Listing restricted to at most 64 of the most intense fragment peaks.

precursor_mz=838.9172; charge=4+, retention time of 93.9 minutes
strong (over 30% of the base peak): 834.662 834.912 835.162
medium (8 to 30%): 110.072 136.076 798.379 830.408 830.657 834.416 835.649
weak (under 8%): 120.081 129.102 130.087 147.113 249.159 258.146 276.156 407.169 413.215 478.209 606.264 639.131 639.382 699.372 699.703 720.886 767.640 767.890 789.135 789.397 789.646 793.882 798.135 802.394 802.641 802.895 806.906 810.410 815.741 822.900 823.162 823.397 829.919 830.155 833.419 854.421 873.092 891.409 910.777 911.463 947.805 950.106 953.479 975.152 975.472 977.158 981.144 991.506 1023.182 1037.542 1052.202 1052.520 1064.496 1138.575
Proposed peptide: QASHAQLGDAYDQEIRELRATLEMVNHEK
Reliability: highly likely
Modifications: none; Molecular formula: C141H226N44O49S; Monoisotopic mass: 3351.6266 Da; Precursor error: +3.9 ppm; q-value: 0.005; Species: Mus musculus; Stretches of unproven order: A2-H4, G8-D9, A10-D12, Q13-E17, L18-N26
Annotated peaks:
110.072 → immonium H
129.102 → y1-18
130.087 → y1-17
136.076 → immonium Y
147.113 → y1
258.146 → y2-18
276.156 → y2
407.169 → b4-17
413.215 → y3
478.209 → b5-17
606.264 → b6-17
699.372 → y17^3+
699.703 → y17^3+ iso1
720.886 → y12^2+
806.906 → y28^4+
815.741 → y20^3+
834.416 → prec-18^4+
834.662 → prec-17^4+
834.912 → prec-17^4+ iso1
835.162 → prec-17^4+ iso2
873.092 → y22^3+
891.409 → b9-17
910.777 → y23^3+
953.479 → y24^3+
977.158 → y25^3+

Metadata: The sample was sourced from Mus musculus. The sample: strain: C57BL/10J; extract: SDS lysate, MED FASP LysC and trypsin digest. Enzyme used for proteolysis: trypsin. Tandem mass spectra were obtained on Q Exactive HF by means of HCD fragmentation.